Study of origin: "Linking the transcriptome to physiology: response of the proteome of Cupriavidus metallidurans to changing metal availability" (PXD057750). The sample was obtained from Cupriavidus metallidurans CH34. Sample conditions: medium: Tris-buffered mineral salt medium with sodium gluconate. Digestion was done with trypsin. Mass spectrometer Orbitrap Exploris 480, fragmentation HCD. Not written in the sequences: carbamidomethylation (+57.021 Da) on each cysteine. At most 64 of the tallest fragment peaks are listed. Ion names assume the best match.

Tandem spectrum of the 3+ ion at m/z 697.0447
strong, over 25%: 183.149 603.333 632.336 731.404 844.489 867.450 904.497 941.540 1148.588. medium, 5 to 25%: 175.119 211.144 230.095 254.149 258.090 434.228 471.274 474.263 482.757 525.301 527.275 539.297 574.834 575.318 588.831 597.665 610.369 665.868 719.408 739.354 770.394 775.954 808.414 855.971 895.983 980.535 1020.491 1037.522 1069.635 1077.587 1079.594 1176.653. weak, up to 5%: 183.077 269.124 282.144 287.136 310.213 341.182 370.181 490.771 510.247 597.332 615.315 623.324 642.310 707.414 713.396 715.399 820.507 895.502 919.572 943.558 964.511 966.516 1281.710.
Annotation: y_1 at 175.119; y_4 at 474.263; y_5 at 575.318; y_6 at 632.336; y_7 at 731.404; y_8 at 844.489; y_9 at 941.540; y_9²⁺ at 471.274; y_10 at 1069.635; y_12 at 1281.710; y_13²⁺ at 719.408; y_14²⁺ at 775.954; y_15²⁺ at 855.971; y_16²⁺ at 904.497; y_16³⁺ at 603.333; b_2 at 183.077; b_3 at 282.144; b_7 at 808.414; b_9 at 1020.491; b_10 at 1148.588; b_11²⁺ at 623.324; y_2-NH3 at 287.136; y_6-NH3 at 615.315; y_7-H2O at 713.396; y_16-NH3²⁺ at 895.983; y_18-H2O²⁺ at 980.535; a_3 at 254.149; internal-PL-CO at 183.149; internal-PL at 211.144; internal-PC-CO at 230.095; internal-PC at 258.090; internal-PLV at 310.213; internal-PDK at 341.182; internal-PLVGTG at 525.301; internal-PCLR at 527.275; internal-PCLRPD at 739.354
Potential peptides:
1. [Gln->pyro-Glu]-QAVPCLRPDKPLVGTGIER [99%]
PTMs: cyclisation to pyroglutamate on the N-terminus | Formula: C91H153N27O27S | Calculated mass: 2088.1150 Da | Explained intensity: 77% | Bond coverage: 14 of 18 | Protein's organism: Cupriavidus metallidurans | Neutral mass: 2088.112 Da